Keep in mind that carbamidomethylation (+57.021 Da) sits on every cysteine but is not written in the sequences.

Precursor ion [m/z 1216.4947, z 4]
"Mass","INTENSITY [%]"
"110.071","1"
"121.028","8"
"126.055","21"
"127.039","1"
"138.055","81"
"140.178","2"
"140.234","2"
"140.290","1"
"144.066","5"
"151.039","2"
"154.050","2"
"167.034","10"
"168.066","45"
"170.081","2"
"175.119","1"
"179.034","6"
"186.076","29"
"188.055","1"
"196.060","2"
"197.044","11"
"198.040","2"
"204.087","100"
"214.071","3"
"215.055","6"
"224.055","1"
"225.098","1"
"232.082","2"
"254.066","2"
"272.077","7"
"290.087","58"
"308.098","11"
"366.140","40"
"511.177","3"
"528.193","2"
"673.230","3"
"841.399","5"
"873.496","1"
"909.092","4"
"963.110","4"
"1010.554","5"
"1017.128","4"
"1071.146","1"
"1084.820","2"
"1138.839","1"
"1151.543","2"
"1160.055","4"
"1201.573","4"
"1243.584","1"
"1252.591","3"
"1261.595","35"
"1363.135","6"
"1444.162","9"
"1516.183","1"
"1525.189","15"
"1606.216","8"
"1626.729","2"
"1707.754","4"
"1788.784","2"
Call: HSIEHFNN(+2543.85)NTDHSHLFTLR (confidence 0.90)
Modifications: an N-glycan of composition HexNAc4Hex5NeuGc3 on N8; Calculated monoisotopic mass: 4861.9467 Da; Error: +0.6 ppm; Explained intensity: 79%; Backbone bonds with an ion: 4 of 18; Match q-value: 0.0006; Protein: Kininogen-1 (Kng1, O08677); Species: Mus musculus; Measured neutral mass: 4861.950 Da; Order not fixed by the main ion series: H1-S2, I3-D11, S13-L18
Assignments: immonium H 110.071 | ox HexNAc fragment 138.055 | ox HexNAc fragment 144.066 | ox HexNAc-2H2O 168.066 | y_1+ 175.119 | ox HexNAc-H2O 186.076 | ox HexNAc 204.087 | b_2+ 225.098 | ox NeuGc-H2O 290.087 | ox NeuGc 308.098 | ox HexHexNAc 366.140 | ox Hex2HexNAc 528.193 | Y1+++ 841.399 | y_7+ 873.496 | Y2+++ 909.092 | Y3+++ 963.110 | y_8+ 1010.554 | Y4+++ 1017.128 | Y5+++ 1071.146 | Y0++ 1160.055 | Y1++ 1261.595 | Y2++ 1363.135 | Y3++ 1444.162 | Y4++ 1525.189 | Y5++ 1606.216

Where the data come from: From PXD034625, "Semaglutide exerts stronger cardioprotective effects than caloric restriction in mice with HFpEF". The sample under study is from Mus musculus. Recorded for this sample: material: blood plasma. The protease here was trypsin. Spectra were acquired by HCD fragmentation.